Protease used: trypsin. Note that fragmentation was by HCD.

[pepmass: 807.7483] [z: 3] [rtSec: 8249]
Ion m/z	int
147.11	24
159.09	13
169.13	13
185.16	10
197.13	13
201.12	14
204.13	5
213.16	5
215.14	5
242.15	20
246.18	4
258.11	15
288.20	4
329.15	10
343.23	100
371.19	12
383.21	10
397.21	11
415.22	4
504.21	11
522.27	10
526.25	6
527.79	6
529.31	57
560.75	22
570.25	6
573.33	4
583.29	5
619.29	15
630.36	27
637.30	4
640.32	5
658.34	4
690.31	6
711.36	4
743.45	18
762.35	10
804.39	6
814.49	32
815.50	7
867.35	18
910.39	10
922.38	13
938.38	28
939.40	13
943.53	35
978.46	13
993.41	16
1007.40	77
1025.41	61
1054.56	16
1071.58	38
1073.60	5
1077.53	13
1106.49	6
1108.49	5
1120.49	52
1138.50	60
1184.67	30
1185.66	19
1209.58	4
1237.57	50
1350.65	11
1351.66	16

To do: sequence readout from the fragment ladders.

The precursor, m/z 807.7483 with charge state 3+, has neutral mass 2420.223 Da.

Reading from the C-terminal end, the y series starts at water plus a proton (19.018):
y1 147.11: +128.09 = K
y2 246.18: +99.07 = V
y3 343.23: +97.05 = P
y4 529.31: +186.08 = W
y5 630.36: +101.05 = T
y6 743.45: +113.09 = L/I
y7 814.49: +71.04 = A
y8 943.53: +129.04 = E
y9 1071.58: +128.05 = Q
y10 1184.67: +113.09 = L/I
MH+ minus the last y ion: 1236.56 = an unread stretch

Stepping through the b ions from the N-terminus, beginning from a proton (1.007):
b 522.27: +521.26 = an unread stretch
b 637.30: +115.03 = D
b 867.35: +230.05 = possibly D + D
b 938.38: +71.03 = A
b 1025.41: +87.03 = S
b 1138.50: +113.09 = L/I
b 1237.57: +99.07 = V
b 1350.65: +113.08 = L/I

Reading, N- to C-terminus: (521.26 Da)D(230.05 Da)ASLVLQEALTWPVK (unresolved stretches are given as masses). Leu and Ile weigh the same, so both are written L.

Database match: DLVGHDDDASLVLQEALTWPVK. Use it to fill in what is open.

DLVGH accounts for the 521.26 gap (calc. 521.260).
DD accounts for the 230.05 gap (calc. 230.054).
Its calculated mass is 2420.222 Da, and the precursor gives 2420.223.

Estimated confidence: confident, 99%
Peak assignments:
m/z 147.11: y1
m/z 246.18: y2
m/z 343.23: y3
m/z 529.31: y4
m/z 630.36: y5
m/z 743.45: y6
m/z 814.49: y7
m/z 943.53: y8
m/z 1071.58: y9
m/z 1184.67: y10
m/z 522.27: b5
m/z 637.30: b6
m/z 867.35: b8
m/z 938.38: b9
m/z 1025.41: b10
m/z 1138.50: b11
m/z 1237.57: b12
m/z 619.29: b12++
m/z 1350.65: b13
m/z 804.39: b15++
m/z 1054.56: y9-NH3
m/z 1007.40: b10-H2O
m/z 504.21: b10-H2O++
m/z 1120.49: b11-H2O
m/z 560.75: b11-H2O++
m/z 201.12: a2
m/z 910.39: a9
m/z 1209.58: a12
m/z 169.13: internal PV-CO
m/z 185.16: internal LV-CO
m/z 197.13: internal PV
m/z 213.16: internal LV
m/z 215.14: internal LT
m/z 242.15: internal LQ
m/z 258.11: internal QE
m/z 329.15: internal QEA
m/z 371.19: internal LQE
m/z 383.21: internal WPV
m/z 415.22: internal EALT
m/z 159.09: imm W
m/z 1351.66: b13 isotope